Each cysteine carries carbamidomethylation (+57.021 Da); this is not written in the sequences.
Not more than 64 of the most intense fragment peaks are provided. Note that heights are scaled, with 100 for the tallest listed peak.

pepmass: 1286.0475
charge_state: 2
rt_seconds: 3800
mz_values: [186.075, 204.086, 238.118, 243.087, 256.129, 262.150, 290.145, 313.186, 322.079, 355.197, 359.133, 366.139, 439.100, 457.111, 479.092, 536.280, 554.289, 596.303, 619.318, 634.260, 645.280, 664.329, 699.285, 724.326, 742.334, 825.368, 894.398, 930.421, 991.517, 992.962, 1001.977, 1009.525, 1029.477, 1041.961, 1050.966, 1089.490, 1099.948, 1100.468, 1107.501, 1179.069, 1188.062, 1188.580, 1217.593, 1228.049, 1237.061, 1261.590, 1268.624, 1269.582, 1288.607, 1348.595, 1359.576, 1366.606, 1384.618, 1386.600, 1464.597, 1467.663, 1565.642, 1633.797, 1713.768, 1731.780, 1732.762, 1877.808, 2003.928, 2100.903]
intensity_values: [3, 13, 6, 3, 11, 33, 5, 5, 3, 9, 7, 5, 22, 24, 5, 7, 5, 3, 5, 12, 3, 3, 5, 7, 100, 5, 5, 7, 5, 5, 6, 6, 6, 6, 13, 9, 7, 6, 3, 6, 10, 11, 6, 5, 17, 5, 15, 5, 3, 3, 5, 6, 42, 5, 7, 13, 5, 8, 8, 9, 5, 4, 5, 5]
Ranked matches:
1. ATTVPGS[Phospho]PSKT[Phospho]PEEVSTPPEEDR, 0.55
2. ATTVPGS[Phospho]PSKTPEEVST[Phospho]PPEEDR, 0.30
The peaks do not settle the modification site.
Fragment matches under the best match: 256.129 [b(3)-18] | 290.145 [y(2)] | 313.186 [internal PSK] | 322.079 [internal PGS[Phospho]] | 355.197 [b(4)-18] | 596.303 [b(7)-98] | 634.260 [b(12)-17^2] | 645.280 [y(5)] | 724.326 [y(6)-18] | 742.334 [y(6)] | 825.368 [y(7)-18] | 930.421 [y(8)] | 1029.477 [y(9)] | 1050.966 [y(19)-98^2] | 1089.490 [b(11)-98] | 1099.948 [y(19)^2] | 1237.061 [parent-98^2] | 1366.606 [y(12)-18] | 1384.618 [y(12)] | 1467.663 [y(13)-98] | 1565.642 [y(13)] | 1731.780 [b(17)-98] | 1877.808 [y(16)] | 2100.903 [y(19)-98]

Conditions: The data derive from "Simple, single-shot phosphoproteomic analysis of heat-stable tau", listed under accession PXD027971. Species in the dataset: Macaca mulatta and Rattus norvegicus. Conditions of this sample: material: dorsolateral prefrontal cortex; time: 15.5 years of age; age group: young; extract: heat-stable fraction, TiO2 phosphopeptide enrichment. The peptides come from proteins digested with trypsin. Tandem mass spectra were obtained on Q Exactive.